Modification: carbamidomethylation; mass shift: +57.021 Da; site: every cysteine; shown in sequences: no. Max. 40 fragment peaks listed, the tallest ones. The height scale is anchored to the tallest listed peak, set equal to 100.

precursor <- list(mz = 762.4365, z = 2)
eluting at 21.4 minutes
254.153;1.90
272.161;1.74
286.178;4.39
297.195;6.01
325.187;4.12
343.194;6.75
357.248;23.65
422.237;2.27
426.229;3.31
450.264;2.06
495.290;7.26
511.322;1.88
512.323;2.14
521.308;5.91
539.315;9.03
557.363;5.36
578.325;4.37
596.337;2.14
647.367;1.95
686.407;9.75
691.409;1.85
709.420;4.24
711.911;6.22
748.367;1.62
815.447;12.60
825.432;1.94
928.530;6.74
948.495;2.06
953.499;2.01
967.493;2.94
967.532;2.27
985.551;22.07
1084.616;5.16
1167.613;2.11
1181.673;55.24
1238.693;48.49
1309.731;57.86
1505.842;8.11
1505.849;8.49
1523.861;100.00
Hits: {"TLAGPVGLEESLPLK": "50%", "TLAGPVGLEESIPLK": "50%"}
These differ only by I and L, which have the same mass.
Fragment assignments for the leading candidate: 286.178 = b3, 325.187 = b4-H2O, 343.194 = b4, 357.248 = y3, 422.237 = b5-H2O, 511.322 = a6, 521.308 = b6-H2O, 539.315 = b6, 557.363 = y5, 578.325 = b7-H2O, 596.337 = b7, 686.407 = y6, 691.409 = b8-H2O, 709.420 = b8, 711.911 = y14++, 815.447 = y7, 928.530 = y8, 967.493 = b10, 967.532 = y9-H2O, 985.551 = y9, 1084.616 = y10, 1167.613 = b12, 1181.673 = y11, 1238.693 = y12, 1309.731 = y13, 1523.861 = prec

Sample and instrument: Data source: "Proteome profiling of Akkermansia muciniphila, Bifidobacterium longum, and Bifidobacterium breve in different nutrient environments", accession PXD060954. Source species: Akkermansia muciniphila ATCC BAA-835. Recorded for this sample: strain: ATCC BAA-835; treatment: monoculture; medium: BHI base medium; material: cell pellet; time: 24 h. The peptides result from digestion with trypsin. Measurements were performed with timsTOF Pro as the instrument.